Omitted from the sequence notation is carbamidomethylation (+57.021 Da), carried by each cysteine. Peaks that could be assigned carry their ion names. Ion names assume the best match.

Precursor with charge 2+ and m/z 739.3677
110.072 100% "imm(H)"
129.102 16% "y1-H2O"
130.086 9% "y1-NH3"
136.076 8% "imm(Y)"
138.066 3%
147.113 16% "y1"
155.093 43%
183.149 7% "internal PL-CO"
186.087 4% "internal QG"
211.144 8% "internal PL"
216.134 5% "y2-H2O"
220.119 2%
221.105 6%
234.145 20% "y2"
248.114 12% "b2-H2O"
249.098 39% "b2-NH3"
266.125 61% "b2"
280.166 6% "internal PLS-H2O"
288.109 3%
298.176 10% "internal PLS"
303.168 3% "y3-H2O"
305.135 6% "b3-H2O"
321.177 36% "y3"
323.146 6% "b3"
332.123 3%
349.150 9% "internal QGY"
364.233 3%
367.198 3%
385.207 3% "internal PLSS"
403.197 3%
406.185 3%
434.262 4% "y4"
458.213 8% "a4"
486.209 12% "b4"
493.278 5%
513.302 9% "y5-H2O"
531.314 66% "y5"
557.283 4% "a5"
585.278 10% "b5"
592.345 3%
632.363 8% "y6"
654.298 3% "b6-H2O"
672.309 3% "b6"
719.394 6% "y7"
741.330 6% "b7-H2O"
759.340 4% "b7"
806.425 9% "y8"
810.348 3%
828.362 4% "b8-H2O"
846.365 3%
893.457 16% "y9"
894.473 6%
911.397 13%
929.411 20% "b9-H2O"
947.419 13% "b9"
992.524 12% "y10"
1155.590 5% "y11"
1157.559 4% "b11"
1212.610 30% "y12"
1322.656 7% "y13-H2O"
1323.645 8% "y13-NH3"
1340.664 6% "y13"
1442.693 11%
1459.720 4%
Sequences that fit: {"HQGYVSSSTPLSSK": "secure, 99%"}
Calculated monoisotopic mass: 1476.7209 Da | Precursor mass error: -0.0 ppm | Neutral mass: 1476.721 Da | Order not fixed by the main ion series: none

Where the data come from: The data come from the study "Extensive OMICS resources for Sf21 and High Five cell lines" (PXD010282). The study's record names Spodoptera frugiperda and Trichoplusia ni. Experimental condition: strain: Sf21; material: cells; extract: tryptic peptides, high pH reversed-phase prefractionated; method: MaxQuant Andromeda peak list, HCD FTMS. Enzyme used for proteolysis: trypsin. Fragments with a clear isotope pattern were recalculated as singly charged ions.